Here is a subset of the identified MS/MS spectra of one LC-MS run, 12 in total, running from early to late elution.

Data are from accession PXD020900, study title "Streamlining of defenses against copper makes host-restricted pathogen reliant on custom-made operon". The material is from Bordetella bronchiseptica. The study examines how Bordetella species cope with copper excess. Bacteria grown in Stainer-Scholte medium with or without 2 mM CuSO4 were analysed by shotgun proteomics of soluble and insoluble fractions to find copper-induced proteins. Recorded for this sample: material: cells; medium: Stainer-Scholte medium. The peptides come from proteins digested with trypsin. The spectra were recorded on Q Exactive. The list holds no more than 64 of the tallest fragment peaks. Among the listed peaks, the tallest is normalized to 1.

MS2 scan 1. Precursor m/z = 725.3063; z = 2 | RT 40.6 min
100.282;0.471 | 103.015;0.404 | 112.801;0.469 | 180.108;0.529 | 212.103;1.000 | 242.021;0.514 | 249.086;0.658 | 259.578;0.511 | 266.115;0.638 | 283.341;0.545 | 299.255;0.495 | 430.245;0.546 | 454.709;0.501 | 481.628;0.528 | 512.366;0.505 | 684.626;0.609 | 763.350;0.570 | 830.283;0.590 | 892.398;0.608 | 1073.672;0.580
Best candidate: NPAM(+15.99)QEM(+15.99)ADSAPR
P(correct): 90%
PTMs: oxidation on M4 and oxidation on M7
Elemental formula: C56H92N18O23S2
Neutral mass: 1448.598 Da
Interpreted peaks: y4 (430.25), y7 (763.35), y8 (892.40), b2 (212.10), b3-NH3 (266.12)

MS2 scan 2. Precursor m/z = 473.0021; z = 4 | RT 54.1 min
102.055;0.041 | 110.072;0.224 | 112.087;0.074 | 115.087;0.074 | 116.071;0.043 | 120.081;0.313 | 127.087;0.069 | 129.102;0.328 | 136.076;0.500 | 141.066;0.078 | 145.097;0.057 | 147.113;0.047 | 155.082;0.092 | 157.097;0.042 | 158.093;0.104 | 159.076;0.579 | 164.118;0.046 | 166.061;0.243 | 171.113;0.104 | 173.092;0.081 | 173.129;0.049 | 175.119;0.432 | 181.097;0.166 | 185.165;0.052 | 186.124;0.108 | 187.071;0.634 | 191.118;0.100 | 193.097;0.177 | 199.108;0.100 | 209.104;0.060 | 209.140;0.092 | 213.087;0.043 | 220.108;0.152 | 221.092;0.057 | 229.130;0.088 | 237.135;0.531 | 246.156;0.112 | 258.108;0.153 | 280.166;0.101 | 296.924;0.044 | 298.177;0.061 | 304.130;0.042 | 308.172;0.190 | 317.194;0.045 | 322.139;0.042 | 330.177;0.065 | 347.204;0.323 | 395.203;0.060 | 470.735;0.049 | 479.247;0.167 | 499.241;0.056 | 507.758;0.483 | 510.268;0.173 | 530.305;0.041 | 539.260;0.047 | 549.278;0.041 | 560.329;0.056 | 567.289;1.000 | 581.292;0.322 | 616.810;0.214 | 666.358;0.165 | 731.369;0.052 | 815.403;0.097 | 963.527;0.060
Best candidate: VHASSGTTGKPTVVGYTAR
P(correct): 99%
PTMs: none
Elemental formula: C81H133N25O27
Neutral mass: 1887.979 Da
Interpreted peaks: y1 (175.12), y2 (246.16), y3 (347.20), y4 (510.27), y5 (567.29), y6 (666.36), y9 (963.53), b2 (237.14), b3 (308.17), b4 (395.20), b6 (539.26), y1-NH3 (158.09), y2-NH3 (229.13), y3-NH3 (330.18), y5-H2O (549.28), a2 (209.14), int. VG-CO (129.10), int. AS-H2O (141.07), int. TA-CO (145.10), int. TA-H2O (155.08), int. VG (157.10), int. AS (159.08), int. PT-CO (171.11), int. TA (173.09), int. PT-H2O (181.10), int. GK (186.12), int. GY-CO (193.10), int. PT (199.11), int. HA (209.10), int. GY (221.09), int. PTV-H2O (280.17), int. PTV (298.18), int. GYT-H2O (304.13), int. GYT (322.14), imm. H (110.07), imm. R-NH3 (112.09), imm. Y (136.08)

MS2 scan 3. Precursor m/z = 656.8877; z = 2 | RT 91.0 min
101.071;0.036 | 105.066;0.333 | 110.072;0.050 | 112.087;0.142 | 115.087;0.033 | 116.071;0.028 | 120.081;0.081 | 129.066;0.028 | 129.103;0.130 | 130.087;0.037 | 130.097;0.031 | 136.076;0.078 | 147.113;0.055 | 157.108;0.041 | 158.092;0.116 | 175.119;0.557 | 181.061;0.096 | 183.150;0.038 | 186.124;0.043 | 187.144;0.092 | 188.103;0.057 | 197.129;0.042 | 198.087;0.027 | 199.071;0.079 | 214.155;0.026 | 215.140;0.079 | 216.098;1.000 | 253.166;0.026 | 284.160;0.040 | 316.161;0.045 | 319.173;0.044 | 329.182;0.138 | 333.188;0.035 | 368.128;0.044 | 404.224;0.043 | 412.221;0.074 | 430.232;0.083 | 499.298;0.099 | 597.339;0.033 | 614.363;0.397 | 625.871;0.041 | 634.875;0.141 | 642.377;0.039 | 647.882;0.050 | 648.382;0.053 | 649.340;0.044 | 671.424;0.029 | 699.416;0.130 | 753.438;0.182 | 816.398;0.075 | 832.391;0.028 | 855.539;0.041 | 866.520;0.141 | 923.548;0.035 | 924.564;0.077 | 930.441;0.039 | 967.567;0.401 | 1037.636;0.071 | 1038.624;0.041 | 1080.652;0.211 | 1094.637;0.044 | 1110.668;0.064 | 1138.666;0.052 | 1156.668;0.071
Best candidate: SQITIRPLAGTR
P(correct): 99%
PTMs: none
Elemental formula: C56H101N19O17
Neutral mass: 1311.761 Da
Interpreted peaks: y1 (175.12), y3 (333.19), y4 (404.22), y6 (614.36), b2 (216.10), b3 (329.18), b4 (430.23), b6 (699.42), b11 (1138.67), y1-H2O (157.11), y1-NH3 (158.09), y3-NH3 (316.16), y5-H2O (499.30), y6-NH3 (597.34), y7-NH3 (753.44), y8-NH3 (866.52), y9-NH3 (967.57), y10-NH3 (1080.65), b2-H2O (198.09), b2-NH3 (199.07), b4-H2O (412.22), a2 (188.10), a6 (671.42), a11 (1110.67), precursor-H2O²⁺ (647.88), precursor-NH3²⁺ (648.38), int. AG (129.07), int. IT-CO (187.14), int. IT-H2O (197.13), int. IT (215.14), imm. Q (101.07), imm. R-NH3 (112.09)

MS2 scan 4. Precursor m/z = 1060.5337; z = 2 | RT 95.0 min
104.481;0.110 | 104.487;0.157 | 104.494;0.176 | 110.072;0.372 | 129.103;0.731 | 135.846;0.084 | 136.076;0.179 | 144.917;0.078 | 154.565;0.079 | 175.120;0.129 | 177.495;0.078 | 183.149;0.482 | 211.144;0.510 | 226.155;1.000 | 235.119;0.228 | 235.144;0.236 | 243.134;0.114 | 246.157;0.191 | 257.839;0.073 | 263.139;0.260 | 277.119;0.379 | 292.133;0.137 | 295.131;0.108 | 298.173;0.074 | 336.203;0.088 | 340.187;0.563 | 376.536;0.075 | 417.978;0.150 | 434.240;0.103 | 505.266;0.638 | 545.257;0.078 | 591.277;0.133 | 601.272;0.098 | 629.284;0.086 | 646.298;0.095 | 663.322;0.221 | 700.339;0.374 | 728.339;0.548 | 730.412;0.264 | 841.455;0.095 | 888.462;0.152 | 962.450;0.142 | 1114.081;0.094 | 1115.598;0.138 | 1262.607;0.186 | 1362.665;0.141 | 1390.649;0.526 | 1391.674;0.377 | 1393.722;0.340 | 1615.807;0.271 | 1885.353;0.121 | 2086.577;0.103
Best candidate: VYAGAEHPHTAQQPKPLEF
P(correct): 90%
PTMs: none
Elemental formula: C97H142N26O28
Neutral mass: 2119.053 Da
Interpreted peaks: y2 (295.13), y4 (505.27), y6 (730.41), b2 (263.14), b6 (591.28), b7 (728.34), b9 (962.45), b12 (1262.61), b13 (1390.65), b15 (1615.81), y2-H2O (277.12), y7-NH3 (841.46), a2 (235.14), a7 (700.34), a13 (1362.67), int. PLE (340.19), int. PHTAQQ (663.32), imm. H (110.07), imm. Y (136.08)

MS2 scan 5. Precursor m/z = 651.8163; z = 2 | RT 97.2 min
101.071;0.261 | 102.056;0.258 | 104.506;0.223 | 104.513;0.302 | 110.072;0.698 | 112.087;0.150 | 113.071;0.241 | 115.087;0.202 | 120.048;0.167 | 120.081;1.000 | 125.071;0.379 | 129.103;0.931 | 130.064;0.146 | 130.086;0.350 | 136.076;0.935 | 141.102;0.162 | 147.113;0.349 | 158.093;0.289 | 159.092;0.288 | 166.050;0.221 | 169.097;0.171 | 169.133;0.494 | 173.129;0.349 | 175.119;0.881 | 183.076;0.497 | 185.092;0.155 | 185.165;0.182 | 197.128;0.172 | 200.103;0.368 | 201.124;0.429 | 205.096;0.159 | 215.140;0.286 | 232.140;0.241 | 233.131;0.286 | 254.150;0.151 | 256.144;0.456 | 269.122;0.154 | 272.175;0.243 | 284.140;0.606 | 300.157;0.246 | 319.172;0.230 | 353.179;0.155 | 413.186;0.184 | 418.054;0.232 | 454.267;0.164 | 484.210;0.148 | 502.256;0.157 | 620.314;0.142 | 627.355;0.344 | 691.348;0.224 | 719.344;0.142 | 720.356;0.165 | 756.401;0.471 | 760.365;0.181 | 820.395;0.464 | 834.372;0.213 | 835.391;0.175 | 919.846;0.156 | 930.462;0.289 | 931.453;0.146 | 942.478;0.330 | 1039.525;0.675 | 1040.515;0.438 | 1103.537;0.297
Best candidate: AQPWEAQAVM(+15.99)R
P(correct): 99%
PTMs: oxidation on M10
Elemental formula: C56H87N17O17S
Neutral mass: 1301.618 Da
Interpreted peaks: y1 (175.12), y5 (620.31), y6 (691.35), y7 (820.40), y9 (1103.54), b2 (200.10), y1-NH3 (158.09), y6-CH4SO (627.36), y7-CH4SO (756.40), y8-CH4SO (942.48), y9-CH4SO (1039.53), b2-NH3 (183.08), imm. Q (101.07), imm. E (102.06), imm. R-NH3 (112.09), imm. W (159.09)

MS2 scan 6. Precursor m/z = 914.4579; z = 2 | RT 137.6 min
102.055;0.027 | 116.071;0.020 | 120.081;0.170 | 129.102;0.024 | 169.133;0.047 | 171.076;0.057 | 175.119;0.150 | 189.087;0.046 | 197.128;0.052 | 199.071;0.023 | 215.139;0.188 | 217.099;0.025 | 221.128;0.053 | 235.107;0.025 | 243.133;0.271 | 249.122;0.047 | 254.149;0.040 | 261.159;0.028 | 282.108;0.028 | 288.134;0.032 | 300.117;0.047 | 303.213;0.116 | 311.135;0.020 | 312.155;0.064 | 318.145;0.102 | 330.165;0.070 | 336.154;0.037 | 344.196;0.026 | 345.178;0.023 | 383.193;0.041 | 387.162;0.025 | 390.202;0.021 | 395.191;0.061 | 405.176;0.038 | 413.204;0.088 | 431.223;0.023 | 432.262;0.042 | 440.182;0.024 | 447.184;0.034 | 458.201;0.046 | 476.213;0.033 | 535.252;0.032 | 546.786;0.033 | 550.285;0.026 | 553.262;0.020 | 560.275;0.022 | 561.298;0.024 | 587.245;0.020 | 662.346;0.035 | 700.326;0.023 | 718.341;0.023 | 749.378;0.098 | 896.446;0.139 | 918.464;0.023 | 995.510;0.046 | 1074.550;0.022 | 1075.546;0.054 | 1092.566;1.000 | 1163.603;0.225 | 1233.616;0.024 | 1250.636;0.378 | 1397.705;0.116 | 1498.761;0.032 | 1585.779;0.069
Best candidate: LESTFSAPVFSTEEKR
P(correct): 99%
PTMs: none
Elemental formula: C81H126N20O28
Neutral mass: 1826.901 Da
Interpreted peaks: y1 (175.12), y2 (303.21), y4 (561.30), y5 (662.35), y6 (749.38), y7 (896.45), y8 (995.51), y9 (1092.57), y9²⁺ (546.79), y10 (1163.60), y11 (1250.64), y12 (1397.71), y13 (1498.76), y14 (1585.78), b2 (243.13), b3 (330.17), y9-H2O (1074.55), y9-NH3 (1075.55), y11-NH3 (1233.62), b3-H2O (312.16), b4-H2O (413.20), b5-H2O (560.28), b7-H2O (718.34), a2 (215.14), int. PV-CO (169.13), int. ST-H2O (171.08), int. ST (189.09), int. PV (197.13), int. TF-CO (221.13), int. FS (235.11), int. TF (249.12), int. STF-H2O (318.15), int. STF (336.15), int. PVF (344.20), imm. E (102.06), imm. F (120.08)

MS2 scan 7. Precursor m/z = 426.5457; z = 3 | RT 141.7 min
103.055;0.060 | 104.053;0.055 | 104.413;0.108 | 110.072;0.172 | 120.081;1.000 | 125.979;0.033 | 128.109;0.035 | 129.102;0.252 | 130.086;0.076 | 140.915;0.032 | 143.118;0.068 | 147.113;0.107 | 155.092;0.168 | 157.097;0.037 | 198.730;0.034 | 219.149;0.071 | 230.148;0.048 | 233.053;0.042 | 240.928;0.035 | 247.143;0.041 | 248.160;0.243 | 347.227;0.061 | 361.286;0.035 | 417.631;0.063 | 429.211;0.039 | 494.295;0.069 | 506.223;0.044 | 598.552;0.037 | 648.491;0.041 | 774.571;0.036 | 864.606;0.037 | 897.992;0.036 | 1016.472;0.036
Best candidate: FKDDMFFVTK
P(correct): 99%
PTMs: none
Elemental formula: C61H88N12O16S
Neutral mass: 1276.615 Da
Interpreted peaks: y1 (147.11), y2 (248.16), y3 (347.23), y4 (494.30), b4 (506.22), y1-H2O (129.10), y1-NH3 (130.09), y2-H2O (230.15), int. FV-CO (219.15), int. FV (247.14), imm. M (104.05), imm. F (120.08)

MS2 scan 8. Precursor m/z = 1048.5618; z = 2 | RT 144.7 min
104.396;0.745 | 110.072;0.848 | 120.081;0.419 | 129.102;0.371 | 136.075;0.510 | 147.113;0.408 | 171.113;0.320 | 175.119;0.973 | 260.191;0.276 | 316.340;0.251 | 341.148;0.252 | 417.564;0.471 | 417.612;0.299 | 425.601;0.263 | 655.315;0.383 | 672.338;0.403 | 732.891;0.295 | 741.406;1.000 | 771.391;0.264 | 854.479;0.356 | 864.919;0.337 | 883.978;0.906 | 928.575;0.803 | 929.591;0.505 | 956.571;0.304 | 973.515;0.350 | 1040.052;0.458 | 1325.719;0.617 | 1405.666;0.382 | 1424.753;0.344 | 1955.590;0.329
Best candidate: TLDGIDRPAIATSIPNQTGR
P(correct): 90%
PTMs: none
Elemental formula: C88H150N28O31
Neutral mass: 2095.109 Da
Interpreted peaks: y1 (175.12), y6 (672.34), y9 (973.52), y13 (1325.72), y14²⁺ (741.41), y17²⁺ (883.98), b7 (771.39), b14 (1424.75), y6-NH3 (655.32), y14-NH3²⁺ (732.89), precursor-NH3²⁺ (1040.05), int. GI (171.11)

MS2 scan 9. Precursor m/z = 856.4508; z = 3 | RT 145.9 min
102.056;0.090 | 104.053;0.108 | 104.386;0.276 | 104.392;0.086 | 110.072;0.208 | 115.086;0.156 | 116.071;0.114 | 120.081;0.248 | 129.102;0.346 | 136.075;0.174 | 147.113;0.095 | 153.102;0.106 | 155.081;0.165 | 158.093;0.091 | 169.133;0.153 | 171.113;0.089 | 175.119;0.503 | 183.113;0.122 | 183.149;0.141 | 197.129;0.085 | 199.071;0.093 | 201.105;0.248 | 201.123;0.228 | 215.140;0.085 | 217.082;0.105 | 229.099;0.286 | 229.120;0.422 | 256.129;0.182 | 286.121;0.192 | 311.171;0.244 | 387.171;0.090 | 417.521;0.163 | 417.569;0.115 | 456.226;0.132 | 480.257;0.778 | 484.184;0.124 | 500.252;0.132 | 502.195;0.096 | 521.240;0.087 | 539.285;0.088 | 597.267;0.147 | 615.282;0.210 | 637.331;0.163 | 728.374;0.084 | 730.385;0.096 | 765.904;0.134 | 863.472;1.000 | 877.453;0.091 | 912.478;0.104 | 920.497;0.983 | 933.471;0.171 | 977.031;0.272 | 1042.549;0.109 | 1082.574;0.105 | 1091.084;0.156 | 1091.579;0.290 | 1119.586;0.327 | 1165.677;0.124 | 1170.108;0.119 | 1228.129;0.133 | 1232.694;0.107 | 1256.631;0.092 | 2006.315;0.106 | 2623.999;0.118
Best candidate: IDTGPMINPVAGKPSRPIAGDASFR
P(correct): 90%
PTMs: none
Elemental formula: C112H183N33O34S
Neutral mass: 2566.331 Da
Interpreted peaks: y1 (175.12), y4 (480.26), y9 (933.47), y12²⁺ (637.33), y17²⁺ (863.47), y18²⁺ (920.50), y19²⁺ (977.03), y20²⁺ (1042.55), y21²⁺ (1091.08), y22²⁺ (1119.59), y23²⁺ (1170.11), b2 (229.12), b6 (615.28), b7 (728.37), y1-NH3 (158.09), y12-NH3 (1256.63), y21-NH3²⁺ (1082.57), b6-H2O (597.27), a2 (201.12), int. GP (155.08), int. PV-CO (169.13), int. VA (171.11), int. PV (197.13), int. DT-H2O (199.07), int. PM-CO (201.11), int. DT (217.08), int. PM (229.10), int. TGP (256.13), int. GPM (286.12), int. NPV (311.17), int. TGPM (387.17), int. PMIN (456.23), imm. M (104.05), imm. F (120.08), y21²⁺ 13C (1091.58)

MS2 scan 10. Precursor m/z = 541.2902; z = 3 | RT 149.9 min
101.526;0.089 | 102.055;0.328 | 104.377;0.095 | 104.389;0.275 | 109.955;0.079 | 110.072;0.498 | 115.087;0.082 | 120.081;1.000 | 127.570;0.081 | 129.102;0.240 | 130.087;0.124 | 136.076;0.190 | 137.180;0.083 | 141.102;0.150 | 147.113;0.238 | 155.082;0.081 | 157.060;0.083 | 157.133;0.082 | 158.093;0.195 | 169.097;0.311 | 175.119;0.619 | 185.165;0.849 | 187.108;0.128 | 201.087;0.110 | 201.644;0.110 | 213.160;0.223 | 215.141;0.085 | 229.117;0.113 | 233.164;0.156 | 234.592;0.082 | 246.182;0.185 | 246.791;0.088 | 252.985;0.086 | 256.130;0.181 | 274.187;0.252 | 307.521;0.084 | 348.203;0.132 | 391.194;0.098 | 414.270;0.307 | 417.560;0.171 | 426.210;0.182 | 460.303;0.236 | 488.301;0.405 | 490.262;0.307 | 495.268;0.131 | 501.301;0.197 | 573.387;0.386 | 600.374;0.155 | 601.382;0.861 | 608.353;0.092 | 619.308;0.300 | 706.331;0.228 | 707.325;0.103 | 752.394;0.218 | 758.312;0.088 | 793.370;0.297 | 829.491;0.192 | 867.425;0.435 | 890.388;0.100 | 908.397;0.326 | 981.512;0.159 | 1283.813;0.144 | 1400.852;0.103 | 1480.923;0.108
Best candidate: RLAFLLDSSESEVR
P(correct): 99%
PTMs: none
Elemental formula: C70H116N20O24
Neutral mass: 1620.849 Da
Interpreted peaks: y1 (175.12), y2 (274.19), y4 (490.26), y5 (619.31), y6 (706.33), y7 (793.37), y8 (908.40), b4 (488.30), b5 (601.38), b7 (829.49), y1-NH3 (158.09), y8-H2O (890.39), a4 (460.30), a5 (573.39), imm. E (102.06), imm. F (120.08)

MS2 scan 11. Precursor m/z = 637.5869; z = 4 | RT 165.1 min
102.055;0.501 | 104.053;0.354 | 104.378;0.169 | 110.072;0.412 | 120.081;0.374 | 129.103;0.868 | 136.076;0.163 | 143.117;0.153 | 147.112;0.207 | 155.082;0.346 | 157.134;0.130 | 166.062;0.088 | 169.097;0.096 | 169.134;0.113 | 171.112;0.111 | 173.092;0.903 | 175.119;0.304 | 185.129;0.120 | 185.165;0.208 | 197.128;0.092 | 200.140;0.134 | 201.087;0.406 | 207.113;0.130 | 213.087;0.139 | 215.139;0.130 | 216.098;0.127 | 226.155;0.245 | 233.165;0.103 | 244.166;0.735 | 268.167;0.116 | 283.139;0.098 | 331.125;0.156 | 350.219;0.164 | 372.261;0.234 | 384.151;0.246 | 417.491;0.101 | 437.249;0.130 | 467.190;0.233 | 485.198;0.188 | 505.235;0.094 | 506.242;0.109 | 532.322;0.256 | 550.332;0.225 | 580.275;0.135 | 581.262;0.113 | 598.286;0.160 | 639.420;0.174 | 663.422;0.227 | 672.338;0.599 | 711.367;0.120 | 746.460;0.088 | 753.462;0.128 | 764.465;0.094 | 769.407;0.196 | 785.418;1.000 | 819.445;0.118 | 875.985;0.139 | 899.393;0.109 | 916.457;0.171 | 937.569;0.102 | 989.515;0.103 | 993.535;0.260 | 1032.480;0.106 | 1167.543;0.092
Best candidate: AEPDGNTLLVSFDNHAINPAVKPK
P(correct): 90%
PTMs: none
Elemental formula: C113H179N31O36
Neutral mass: 2546.318 Da
Interpreted peaks: y1 (147.11), y2 (244.17), y3 (372.26), y6 (639.42), y7 (753.46), y14²⁺ (769.41), b2 (201.09), y1-H2O (129.10), y2-H2O (226.16), a2 (173.09), int. PAV (268.17), int. NPA (283.14), int. PDGN (384.15), int. PDGNT (485.20), int. PDGNTL (598.29), imm. E (102.06), imm. H (110.07), imm. F (120.08)

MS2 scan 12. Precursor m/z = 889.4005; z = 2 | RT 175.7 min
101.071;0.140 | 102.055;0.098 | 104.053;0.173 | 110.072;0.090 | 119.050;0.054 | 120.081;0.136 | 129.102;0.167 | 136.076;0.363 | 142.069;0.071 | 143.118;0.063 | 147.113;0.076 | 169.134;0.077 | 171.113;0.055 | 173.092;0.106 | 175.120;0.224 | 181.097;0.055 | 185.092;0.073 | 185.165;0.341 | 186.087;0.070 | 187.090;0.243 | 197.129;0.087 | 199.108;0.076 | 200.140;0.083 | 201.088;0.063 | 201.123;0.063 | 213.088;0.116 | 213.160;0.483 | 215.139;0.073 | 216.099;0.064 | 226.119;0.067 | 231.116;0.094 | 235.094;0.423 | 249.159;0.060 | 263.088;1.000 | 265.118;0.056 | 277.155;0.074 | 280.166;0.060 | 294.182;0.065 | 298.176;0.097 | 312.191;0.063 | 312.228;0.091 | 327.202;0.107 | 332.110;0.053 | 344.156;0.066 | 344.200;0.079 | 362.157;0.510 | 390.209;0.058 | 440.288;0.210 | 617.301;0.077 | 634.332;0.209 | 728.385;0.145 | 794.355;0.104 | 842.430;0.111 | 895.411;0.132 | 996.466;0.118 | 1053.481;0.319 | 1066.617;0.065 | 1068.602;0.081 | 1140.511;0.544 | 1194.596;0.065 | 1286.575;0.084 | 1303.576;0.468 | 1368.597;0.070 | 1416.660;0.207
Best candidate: MMVLYSGTTC(+57.02)PFSQR
P(correct): 90%
PTMs: carbamidomethylation on C10
Elemental formula: C76H120N20O23S3
Neutral mass: 1776.786 Da
Interpreted peaks: y1 (175.12), y3 (390.21), y5 (634.33), y6 (794.36), y7 (895.41), y8 (996.47), y9 (1053.48), y10 (1140.51), y11 (1303.58), y12 (1416.66), b2 (263.09), b3 (362.16), y5-NH3 (617.30), a2 (235.09), int. VL-CO (185.17), int. VL (213.16), int. SQ (216.10), int. MV (231.12), int. LY-CO (249.16), int. LY (277.16), int. MVL (344.20), imm. Q (101.07), imm. M (104.05), imm. F (120.08), imm. Y (136.08)